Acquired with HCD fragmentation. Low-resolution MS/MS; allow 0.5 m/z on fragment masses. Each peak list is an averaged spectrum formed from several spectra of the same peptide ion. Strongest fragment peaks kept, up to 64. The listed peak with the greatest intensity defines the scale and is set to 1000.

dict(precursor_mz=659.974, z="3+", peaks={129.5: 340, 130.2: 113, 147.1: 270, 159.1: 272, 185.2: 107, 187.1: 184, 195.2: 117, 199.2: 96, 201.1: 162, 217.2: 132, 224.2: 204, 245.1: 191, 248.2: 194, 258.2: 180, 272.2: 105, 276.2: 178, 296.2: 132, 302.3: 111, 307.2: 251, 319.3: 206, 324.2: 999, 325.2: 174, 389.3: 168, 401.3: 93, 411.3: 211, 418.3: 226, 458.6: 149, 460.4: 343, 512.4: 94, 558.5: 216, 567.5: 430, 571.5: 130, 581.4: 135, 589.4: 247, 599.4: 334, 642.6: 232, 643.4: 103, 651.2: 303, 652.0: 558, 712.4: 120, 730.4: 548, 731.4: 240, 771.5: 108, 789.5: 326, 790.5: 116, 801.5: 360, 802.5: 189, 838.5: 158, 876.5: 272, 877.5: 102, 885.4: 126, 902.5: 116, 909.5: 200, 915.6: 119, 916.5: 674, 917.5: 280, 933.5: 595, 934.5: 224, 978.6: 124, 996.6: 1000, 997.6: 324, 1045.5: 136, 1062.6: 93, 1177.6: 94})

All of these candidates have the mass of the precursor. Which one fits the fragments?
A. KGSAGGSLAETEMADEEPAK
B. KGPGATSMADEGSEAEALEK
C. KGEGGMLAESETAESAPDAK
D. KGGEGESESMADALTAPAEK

B (KGPGATSMADEGSEAEALEK).

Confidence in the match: 99%
Interpreted peaks: 147.1 -> y1, 276.2 -> y2, 389.3 -> y3, 195.2 -> y3++, 460.4 -> y4, 589.4 -> y5, 789.5 -> y7, 876.5 -> y8, 933.5 -> y9, 1062.6 -> y10, 1177.6 -> y11, 411.3 -> b5, 512.4 -> b6, 599.4 -> b7, 730.4 -> b8, 801.5 -> b9, 401.3 -> b9++, 1045.5 -> b11, 130.2 -> y1-NH3, 258.2 -> y2-H2O, 771.5 -> y7-H2O, 915.6 -> y9-H2O, 581.4 -> b7-H2O, 712.4 -> b8-H2O, 571.5 -> y5-H2O or a7, 916.5 -> b10 or b19++, 731.4 -> b8 isotope, 790.5 -> y7 isotope, 802.5 -> b9 isotope, 877.5 -> y8 isotope, 934.5 -> y9 isotope